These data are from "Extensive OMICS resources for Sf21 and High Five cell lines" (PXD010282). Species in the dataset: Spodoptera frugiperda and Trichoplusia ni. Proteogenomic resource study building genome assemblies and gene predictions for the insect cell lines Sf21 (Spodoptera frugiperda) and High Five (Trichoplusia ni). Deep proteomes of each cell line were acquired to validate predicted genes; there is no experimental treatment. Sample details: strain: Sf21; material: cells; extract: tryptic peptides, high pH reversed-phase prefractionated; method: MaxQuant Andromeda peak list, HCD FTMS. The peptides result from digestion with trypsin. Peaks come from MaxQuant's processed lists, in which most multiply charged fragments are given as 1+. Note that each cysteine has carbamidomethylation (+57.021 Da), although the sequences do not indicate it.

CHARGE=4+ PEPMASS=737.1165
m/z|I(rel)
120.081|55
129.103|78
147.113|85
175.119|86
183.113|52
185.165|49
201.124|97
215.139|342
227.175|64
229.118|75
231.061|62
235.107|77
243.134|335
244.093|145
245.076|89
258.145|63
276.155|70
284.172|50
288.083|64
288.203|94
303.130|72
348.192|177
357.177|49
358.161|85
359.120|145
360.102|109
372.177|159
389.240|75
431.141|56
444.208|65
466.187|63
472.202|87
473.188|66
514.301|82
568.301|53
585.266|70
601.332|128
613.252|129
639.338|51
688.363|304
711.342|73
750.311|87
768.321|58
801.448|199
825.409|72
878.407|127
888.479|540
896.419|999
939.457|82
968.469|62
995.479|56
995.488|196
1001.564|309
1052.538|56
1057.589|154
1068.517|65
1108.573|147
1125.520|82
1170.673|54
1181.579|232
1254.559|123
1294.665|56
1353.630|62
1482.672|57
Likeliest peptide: IEEVPRDEVNLADDEIIVPCAHFHK - confident, 99%
PTMs: only the fixed ones | Theoretical neutral mass: 2944.4389 Da | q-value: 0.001 | Protein match: Ubiquitin carboxyl-terminal hydrolase 7 (LOC126912510, A0A9R0F3U9) | Organism: Spodoptera frugiperda | Observed mass: 2944.437 Da
Interpreted peaks:
- 147.113: y1
- 284.172: y2
- 639.338: y5
- 896.419: y7
- 995.488: y8
- 1108.573: y9
- 243.134: b2
- 372.177: b3
- 568.301: b5
- 968.469: b8
- 1181.579: b10
- 1294.665: b11
- 129.103: y1-H2O
- 215.139: a2
- 358.161: int(EEV)
- 360.102: int(DDE)
- 431.141: int(ADDE)
- 466.187: int(PCAH)
- 473.188: int(DDEI)
- 613.252: int(PCAHF)
- 711.342: int(PRDEVN)
- 750.311: int(PCAHFH)
- 120.081: immonium F